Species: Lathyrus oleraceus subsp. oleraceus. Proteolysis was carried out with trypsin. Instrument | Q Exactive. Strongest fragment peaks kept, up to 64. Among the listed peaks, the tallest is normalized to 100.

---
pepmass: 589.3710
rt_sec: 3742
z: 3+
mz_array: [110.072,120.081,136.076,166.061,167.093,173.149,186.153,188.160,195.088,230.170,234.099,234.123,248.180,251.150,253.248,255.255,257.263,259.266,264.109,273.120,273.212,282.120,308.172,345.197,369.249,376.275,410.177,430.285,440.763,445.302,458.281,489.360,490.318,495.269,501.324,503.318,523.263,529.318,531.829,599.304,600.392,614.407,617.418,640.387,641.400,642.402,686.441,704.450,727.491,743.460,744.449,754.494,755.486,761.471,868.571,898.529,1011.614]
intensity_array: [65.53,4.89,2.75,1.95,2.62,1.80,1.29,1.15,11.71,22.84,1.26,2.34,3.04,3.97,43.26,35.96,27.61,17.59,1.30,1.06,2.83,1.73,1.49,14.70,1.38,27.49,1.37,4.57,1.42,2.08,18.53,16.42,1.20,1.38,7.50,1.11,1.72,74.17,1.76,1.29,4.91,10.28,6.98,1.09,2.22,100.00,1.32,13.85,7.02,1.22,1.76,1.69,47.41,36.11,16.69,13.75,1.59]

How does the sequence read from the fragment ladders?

A precursor at m/z 589.3710 with charge 3+ means a neutral mass of 1765.091 Da.

y series, C-terminal residue first, counted from water plus a proton (19.018):
y1 376.275: +357.257 = K(+229.16)
y2 489.360: +113.085 = L/I
y3 617.418: +128.058 = Q
y4 704.450: +87.032 = S
y5 761.471: +57.021 = G
y6 898.529: +137.058 = H
y7 1011.614: +113.085 = L/I
Difference between MH+ and the last y ion: 754.48 = an unread stretch

For the b series, read from the N-terminus and start from a proton (1.007):
b1 345.197: +344.190 = D with the terminal +229.16
b2 458.281: +113.084 = L/I
b3 529.318: +71.037 = A
b4 642.402: +113.084 = L/I
b5 755.486: +113.084 = L/I
b6 868.571: +113.085 = L/I

It matches [TMT6plex]-DLALILHGSQLK[TMT6plex], which is 1765.087 Da by calculation. The steps do not tell L from I, so the letters chosen there are not shown by the ladders.

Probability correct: 0.99
Annotation:
* 110.072 = Imm-H
* 167.093 = int HG-28
* 195.088 = int HG
* 230.170 = tag ion
* 251.150 = int LH
* 264.109 = int HGS-18
* 273.120 = int GSQ
* 282.120 = int HGS
* 308.172 = int LHG
* 345.197 = b1
* 376.275 = y1
* 410.177 = int HGSQ
* 430.285 = a2
* 440.763 = y6-18(2+)
* 458.281 = b2
* 489.360 = y2
* 501.324 = a3
* 503.318 = b7(2+)
* 529.318 = b3
* 531.829 = b8(2+)
* 600.392 = y3-17
* 614.407 = a4
* 617.418 = y3
* 642.402 = b4
* 686.441 = y4-18
* 704.450 = y4
* 727.491 = a5
* 743.460 = y5-18
* 744.449 = y5-17
* 755.486 = b5
* 761.471 = y5
* 868.571 = b6
* 898.529 = y6
* 1011.614 = y7